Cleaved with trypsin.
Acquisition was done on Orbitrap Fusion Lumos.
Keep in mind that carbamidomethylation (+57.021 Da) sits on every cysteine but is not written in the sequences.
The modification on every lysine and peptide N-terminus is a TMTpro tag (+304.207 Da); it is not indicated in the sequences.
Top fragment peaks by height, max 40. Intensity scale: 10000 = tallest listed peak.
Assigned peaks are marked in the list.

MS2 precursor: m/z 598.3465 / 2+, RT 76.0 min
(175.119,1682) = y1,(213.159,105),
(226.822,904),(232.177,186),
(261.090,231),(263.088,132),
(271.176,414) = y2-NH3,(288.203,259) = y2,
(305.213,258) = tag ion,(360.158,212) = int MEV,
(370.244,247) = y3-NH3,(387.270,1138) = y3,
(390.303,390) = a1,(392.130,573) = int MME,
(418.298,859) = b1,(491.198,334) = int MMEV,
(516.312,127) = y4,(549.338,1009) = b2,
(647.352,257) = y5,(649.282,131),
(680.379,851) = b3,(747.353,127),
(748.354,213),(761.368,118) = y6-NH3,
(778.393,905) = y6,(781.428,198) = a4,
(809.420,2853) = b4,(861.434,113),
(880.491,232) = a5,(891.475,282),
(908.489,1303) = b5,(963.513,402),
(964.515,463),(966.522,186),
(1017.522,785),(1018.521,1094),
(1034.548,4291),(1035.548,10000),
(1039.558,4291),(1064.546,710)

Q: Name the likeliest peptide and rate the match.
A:
#1 IMMEVIR (0.99)

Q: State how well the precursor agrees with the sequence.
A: m/z (calc) = 598.3467; error = -0.4 ppm.

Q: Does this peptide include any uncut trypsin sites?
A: Zero missed sites.

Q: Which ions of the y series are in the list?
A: y1, y2, y3, y4, y5 and y6.

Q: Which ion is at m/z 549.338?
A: The peak at m/z 549.338 is assigned to b2, which represents the first 2 residues (IM), charge 1+.